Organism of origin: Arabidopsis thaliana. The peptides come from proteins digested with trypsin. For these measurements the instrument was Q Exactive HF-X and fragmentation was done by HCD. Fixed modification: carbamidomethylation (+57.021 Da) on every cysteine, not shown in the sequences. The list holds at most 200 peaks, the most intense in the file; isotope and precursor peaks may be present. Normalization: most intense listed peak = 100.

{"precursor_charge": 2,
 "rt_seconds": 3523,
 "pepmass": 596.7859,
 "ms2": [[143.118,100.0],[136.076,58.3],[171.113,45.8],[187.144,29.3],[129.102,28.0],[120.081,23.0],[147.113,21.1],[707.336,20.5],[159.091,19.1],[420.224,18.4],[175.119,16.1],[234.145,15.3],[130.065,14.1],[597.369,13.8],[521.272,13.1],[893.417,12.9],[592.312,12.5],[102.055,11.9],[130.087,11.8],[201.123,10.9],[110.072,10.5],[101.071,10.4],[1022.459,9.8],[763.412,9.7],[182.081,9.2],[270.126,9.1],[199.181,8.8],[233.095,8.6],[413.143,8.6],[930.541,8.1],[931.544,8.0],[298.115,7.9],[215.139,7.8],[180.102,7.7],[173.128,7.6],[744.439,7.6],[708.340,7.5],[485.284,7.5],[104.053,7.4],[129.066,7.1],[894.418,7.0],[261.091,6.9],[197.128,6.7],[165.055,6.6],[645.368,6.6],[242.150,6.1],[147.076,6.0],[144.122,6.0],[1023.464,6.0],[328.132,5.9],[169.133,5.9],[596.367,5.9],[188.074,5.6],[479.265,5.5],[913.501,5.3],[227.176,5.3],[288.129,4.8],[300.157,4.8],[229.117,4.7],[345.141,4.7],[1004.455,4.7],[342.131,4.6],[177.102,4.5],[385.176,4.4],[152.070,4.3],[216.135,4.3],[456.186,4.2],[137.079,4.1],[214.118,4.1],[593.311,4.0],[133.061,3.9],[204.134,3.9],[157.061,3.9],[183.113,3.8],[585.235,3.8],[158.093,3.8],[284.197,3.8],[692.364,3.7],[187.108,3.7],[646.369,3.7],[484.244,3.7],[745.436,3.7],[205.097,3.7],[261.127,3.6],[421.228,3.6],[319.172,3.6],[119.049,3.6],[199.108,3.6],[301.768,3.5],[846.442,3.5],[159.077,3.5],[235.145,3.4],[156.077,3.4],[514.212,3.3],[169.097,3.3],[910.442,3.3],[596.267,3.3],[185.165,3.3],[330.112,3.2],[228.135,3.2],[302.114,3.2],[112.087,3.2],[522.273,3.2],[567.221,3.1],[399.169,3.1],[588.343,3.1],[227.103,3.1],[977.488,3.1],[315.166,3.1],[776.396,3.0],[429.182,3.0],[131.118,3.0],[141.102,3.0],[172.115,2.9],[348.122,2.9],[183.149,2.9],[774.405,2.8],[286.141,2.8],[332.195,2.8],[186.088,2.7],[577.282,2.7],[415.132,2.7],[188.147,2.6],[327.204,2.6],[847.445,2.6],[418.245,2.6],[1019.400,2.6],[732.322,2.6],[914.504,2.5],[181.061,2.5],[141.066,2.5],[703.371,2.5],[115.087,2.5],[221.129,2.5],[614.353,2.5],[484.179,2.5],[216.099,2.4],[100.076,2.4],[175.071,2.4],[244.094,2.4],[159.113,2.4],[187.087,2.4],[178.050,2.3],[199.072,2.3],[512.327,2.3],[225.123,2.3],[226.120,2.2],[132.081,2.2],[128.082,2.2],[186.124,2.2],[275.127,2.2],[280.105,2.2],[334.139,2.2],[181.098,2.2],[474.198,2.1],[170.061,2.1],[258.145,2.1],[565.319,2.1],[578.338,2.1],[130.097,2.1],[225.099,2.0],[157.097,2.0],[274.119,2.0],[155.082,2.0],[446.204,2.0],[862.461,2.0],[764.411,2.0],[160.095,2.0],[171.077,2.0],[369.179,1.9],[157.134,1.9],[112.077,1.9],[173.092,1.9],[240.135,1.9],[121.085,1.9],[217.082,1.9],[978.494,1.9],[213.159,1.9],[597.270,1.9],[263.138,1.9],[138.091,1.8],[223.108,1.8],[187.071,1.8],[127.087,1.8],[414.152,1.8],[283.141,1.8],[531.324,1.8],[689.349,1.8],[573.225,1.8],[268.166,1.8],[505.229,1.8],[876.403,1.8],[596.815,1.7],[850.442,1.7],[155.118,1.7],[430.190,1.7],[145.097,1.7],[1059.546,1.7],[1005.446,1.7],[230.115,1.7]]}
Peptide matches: {"AVEWDATWSK": "99%"}
PTMs: none
Precursor error: +1.0 ppm
Bond coverage: 8 of 9
Observed mass: 1191.557 Da
What each peak is:
E immonium 102.06
y1-H2O 129.10
y1-NH3 130.09
a2 143.12
a2 13C 144.12
y1 147.11
W immonium 159.09
W immonium 13C 160.10
b2 171.11
b2 13C 172.12
y2-H2O 216.14
y2 234.15
b3 300.16
y3 420.22
y3 13C 421.23
int(ATWS) 446.20
int(WDAT) 474.20
y4 521.27
y4 13C 522.27
y5 592.31
y5 13C 593.31
y6 707.34
y6 13C 708.34
y7 893.42
y7 13C 894.42
y8-H2O 1004.46
y8 1022.46
y8 13C 1023.46